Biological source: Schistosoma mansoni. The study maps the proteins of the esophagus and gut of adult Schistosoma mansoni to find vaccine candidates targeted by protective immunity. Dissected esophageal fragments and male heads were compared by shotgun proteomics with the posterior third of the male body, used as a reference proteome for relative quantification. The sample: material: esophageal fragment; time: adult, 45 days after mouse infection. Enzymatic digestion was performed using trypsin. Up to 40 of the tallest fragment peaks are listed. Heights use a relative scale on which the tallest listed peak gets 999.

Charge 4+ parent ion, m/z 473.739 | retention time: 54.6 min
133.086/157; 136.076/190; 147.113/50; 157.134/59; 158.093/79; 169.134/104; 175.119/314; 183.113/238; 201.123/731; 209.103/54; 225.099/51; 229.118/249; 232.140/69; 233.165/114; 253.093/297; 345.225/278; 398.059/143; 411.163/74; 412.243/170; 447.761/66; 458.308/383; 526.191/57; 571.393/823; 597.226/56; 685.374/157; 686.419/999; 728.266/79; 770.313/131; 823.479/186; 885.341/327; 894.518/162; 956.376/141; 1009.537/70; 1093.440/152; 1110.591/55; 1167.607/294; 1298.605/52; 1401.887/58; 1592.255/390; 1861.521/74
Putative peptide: LDLMDHGTDAHDLLLGR (very strong)
Mods: none | Formula: C80H130N24O27S | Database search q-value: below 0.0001 | From protein: dynamin GTPase (G4V9Q0) | Protein positions: 215-231 | Organism: Schistosoma mansoni | Observed mass: 1890.927 Da | Residues whose order the peaks leave open: L1-D2, L3-H6
Ion assignments:
158.09: y1-NH3
175.12: y1
201.12: a2
209.10: int(AH)
225.10: int(DH-CO)
229.12: b2
232.14: y2
253.09: int(DH)
345.23: y3
411.16: int(DHGT)
412.24: y7(2+)
447.76: y8(2+)
458.31: y4
571.39: y5
686.42: y6
823.48: y7
894.52: y8
1009.54: y9
1110.59: y10
1167.61: y11